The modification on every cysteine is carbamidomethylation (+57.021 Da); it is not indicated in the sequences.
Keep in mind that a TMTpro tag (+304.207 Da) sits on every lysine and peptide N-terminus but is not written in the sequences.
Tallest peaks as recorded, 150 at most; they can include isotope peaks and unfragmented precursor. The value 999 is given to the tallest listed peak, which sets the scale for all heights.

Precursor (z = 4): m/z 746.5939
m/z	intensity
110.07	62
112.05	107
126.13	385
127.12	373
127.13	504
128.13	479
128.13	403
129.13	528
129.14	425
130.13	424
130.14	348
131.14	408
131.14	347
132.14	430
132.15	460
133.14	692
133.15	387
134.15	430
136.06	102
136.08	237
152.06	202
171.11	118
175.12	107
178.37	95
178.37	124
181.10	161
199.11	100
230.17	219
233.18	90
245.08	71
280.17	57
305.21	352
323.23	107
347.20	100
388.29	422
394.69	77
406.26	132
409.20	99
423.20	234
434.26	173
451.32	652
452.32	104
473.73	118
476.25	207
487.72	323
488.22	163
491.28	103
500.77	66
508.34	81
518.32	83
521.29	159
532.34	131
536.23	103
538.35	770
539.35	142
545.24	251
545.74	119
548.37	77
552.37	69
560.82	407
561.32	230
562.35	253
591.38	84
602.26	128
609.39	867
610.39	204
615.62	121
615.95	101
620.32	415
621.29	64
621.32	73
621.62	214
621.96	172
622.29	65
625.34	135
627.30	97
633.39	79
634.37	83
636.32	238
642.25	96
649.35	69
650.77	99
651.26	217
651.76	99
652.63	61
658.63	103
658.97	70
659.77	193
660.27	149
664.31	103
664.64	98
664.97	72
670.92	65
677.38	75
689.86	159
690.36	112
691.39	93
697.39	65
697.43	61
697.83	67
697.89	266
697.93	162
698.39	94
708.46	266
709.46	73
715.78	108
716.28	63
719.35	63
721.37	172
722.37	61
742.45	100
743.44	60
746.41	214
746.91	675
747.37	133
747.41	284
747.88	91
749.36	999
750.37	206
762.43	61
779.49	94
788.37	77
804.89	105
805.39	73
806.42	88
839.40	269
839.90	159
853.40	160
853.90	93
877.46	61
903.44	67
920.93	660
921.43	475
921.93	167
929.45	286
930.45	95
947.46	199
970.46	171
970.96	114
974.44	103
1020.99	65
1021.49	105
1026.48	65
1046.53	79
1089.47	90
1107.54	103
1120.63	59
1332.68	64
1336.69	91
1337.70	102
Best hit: TDDT(ph)S(ph)GEDNDEKEAVASK
Estimated confidence: 99%
Other contenders: none
Mods: phosphorylation on T4 and phosphorylation on S5; Chemical formula: C98[13C]21H196N24[15N]6O53P2; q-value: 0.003; Species: Mus musculus; Observed mass: 2982.346 Da; Residues the ladder does not order: T4-E11, K12-E13
Fragment annotation: 609.39 [y3], 538.35 [y2], 133.14 [reporter], 451.32 [y1], 129.13 [reporter], 127.13 [reporter], 128.13 [reporter], 132.15 [reporter], 134.15 [reporter], 132.14 [reporter], 129.14 [reporter], 130.13 [reporter], 131.14 [reporter], 128.13 [reporter], 133.15 [reporter], 126.13 [reporter], 127.12 [reporter], 305.21 [intact tag], 130.14 [reporter], 131.14 [reporter], 708.46 [y4], 636.32 [b3], 610.39 [y3 M+1], 521.29 [b2], 539.35 [y2 M+1], 406.26 [b1], 452.32 [y1 M+1], 779.49 [y5], 691.39 [int EKE], 1089.47 [b14-H3PO4²⁺], 806.42 [int DEKE], 591.38 [y3-H2O], 633.39 [int KEA], 677.38 [int DEK], 709.46 [y4 M+1], 670.92 [y7²⁺], 719.35 [b4-H3PO4], 762.43 [int EKEA]

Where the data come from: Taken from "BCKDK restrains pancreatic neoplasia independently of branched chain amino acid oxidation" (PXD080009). Taxonomy: Mus musculus. Recorded for this sample: material: pancreas tissue; extract: phosphopeptide enrichment (Fe-NTA). Proteins were subjected to digestion with trypsin. Acquired on Orbitrap Fusion Lumos with HCD.